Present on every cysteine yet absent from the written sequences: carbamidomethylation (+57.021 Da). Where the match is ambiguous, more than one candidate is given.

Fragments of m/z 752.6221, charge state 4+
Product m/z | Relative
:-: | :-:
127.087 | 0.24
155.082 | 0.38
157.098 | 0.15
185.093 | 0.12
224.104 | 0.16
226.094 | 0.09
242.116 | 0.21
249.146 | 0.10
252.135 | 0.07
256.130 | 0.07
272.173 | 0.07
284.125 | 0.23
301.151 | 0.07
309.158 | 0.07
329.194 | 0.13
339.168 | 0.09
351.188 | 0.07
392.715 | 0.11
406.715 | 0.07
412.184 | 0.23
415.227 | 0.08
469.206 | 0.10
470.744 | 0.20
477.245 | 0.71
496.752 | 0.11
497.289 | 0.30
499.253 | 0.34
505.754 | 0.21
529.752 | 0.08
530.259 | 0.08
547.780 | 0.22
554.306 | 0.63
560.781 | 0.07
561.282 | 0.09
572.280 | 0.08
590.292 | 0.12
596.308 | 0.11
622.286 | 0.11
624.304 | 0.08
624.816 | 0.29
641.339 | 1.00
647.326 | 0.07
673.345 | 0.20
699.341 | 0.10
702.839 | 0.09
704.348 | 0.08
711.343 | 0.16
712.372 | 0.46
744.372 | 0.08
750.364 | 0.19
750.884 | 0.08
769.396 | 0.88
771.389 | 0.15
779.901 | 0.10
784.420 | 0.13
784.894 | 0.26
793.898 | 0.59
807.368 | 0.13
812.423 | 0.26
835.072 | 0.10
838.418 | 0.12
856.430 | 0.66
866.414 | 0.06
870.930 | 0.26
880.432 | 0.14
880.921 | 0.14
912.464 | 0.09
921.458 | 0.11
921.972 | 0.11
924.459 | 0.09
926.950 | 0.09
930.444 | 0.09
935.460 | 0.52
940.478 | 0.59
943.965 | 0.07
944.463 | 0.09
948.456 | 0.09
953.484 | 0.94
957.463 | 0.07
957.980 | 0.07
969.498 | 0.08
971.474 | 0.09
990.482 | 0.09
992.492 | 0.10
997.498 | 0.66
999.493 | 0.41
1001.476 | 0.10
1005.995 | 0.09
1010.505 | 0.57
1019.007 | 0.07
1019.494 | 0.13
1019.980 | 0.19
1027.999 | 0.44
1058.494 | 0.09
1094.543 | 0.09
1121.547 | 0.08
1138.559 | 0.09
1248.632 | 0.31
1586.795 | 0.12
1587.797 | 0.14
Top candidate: GHRGFSGLQGPPGPPGSPGEQGPSGASGPAGPR
Match confidence: very strong
Mods: none
Molecular formula: C128H195N43O42
Monoisotopic mass: 3006.4445 Da
Mass error: +4.9 ppm
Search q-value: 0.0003
Source protein: Collagen alpha-1(I) chain isoform X1 (COL1A1, A0A6J0TM70)
Protein positions: 1099-1131
Measured neutral mass: 3006.459 Da
Order not fixed by the main ion series: G1-R3, G4-G7, P15-S17, P18-G19, P29-A30, P32-R33
Ions assigned: 641.339 [y7], 953.484 [y11], 769.396 [y9], 477.245 [y11++], 856.430 [y10], 997.498 [b10], 554.306 [y6], 793.898 [b17++], 940.478 [b9], 1010.505 [y12], 935.460 [b20++], 712.372 [y8], 1027.999 [b22++], 999.493 [b21++], 155.082 [int(GP)], 499.253 [b10++], 1248.632 [b13], 497.289 [y5], 624.816 [b13++], 784.894 [b17-H2O++], 812.423 [b8], 870.930 [b19++], 127.087 [int(GP-CO)], 412.184 [int(PGEQ)], 284.125 [int(PGE)], 547.780 [b11++], 242.116 [int(PGS)], 505.754 [y12++], 673.345 [b14++], 470.744 [b9++], 711.343 [y16++], 224.104 [int(PGS-H2O)], 157.098 [int(SP-CO)], 880.432 [y20++], 1587.797 [b17 iso1], 1019.494 [b22-NH3++], 784.420 [a8], 329.194 [y3], 185.093 [int(SP)], 838.418 [y10-H2O], 1586.795 [b17], 596.308 [b12++], 496.752 [y12-H2O++], 469.206 [int(PGEQG)], 699.341 [b7], 992.492 [y12-H2O], 249.146 [y5++], 1094.543 [b11], 339.168 [int(PPGS)], 702.839 [y16-NH3++], 1138.559 [y13], 561.282 [y13-H2O++ iso1], 990.482 [b21-H2O++], 948.456 [y22-H2O++], 926.950 [b20-NH3++], 1005.995 [y23++], 1121.547 [y13-NH3], 969.498 [a10], 624.304 [b6-H2O], 309.158 [int(GPPG)], 252.135 [int(GPP)], 351.188 [b3], 560.781 [y13-H2O++], 406.715 [b8++], 272.173 [y2], 957.463 [y22++]

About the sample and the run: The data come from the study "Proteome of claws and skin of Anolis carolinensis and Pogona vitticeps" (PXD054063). Organisms in this study: Anolis carolinensis and Pogona vitticeps. Experimental condition: material: back skin. Cleaved with trypsin. The mass spectrometer used was Orbitrap Exploris 480, with HCD as the fragmentation method.